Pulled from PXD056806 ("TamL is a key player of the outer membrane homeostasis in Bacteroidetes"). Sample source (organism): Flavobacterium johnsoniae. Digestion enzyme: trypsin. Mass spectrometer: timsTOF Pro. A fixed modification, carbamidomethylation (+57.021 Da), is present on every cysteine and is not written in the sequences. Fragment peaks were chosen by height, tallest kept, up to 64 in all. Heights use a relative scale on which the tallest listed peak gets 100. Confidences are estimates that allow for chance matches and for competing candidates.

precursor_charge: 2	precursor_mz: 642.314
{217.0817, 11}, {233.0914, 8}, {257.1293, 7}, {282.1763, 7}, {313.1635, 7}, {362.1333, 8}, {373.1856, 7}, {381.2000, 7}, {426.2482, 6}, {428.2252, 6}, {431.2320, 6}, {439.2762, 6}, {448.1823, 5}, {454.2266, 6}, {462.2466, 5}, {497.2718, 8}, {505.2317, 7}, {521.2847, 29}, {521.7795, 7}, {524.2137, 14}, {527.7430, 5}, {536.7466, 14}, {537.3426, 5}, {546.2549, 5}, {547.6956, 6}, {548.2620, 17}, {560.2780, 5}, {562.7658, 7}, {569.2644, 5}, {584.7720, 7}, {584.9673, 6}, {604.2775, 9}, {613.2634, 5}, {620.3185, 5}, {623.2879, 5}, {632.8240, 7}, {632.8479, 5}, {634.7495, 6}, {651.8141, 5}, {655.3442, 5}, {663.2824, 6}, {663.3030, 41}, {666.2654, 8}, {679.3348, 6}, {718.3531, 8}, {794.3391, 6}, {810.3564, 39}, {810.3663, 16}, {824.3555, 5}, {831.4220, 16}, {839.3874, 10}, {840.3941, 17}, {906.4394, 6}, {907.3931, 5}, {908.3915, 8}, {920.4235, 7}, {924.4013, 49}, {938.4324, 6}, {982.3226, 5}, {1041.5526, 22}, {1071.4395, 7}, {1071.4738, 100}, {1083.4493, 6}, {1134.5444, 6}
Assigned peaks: {"y5": 548.2620, "y6 +D": 663.3030, "y7 +F": 810.3663, "y8 +N": 924.4013, "y9 +F": 1071.4738, "y8-NH3": 907.3931, "b6-H2O": 718.3531, "internal FNFD": 524.2137}
Top hit: VLFNFDSENAK
Confidence: 0.99
Other contenders: none in contention
PTMs: none
Calculated monoisotopic mass: 1282.6194 Da
Backbone bonds with an ion: 5 of 10
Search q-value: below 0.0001
Protein: TonB-dependent receptor (Fjoh_0545, A5FMJ2)
Taxon: Flavobacterium johnsoniae
Precursor neutral mass: 1282.613 Da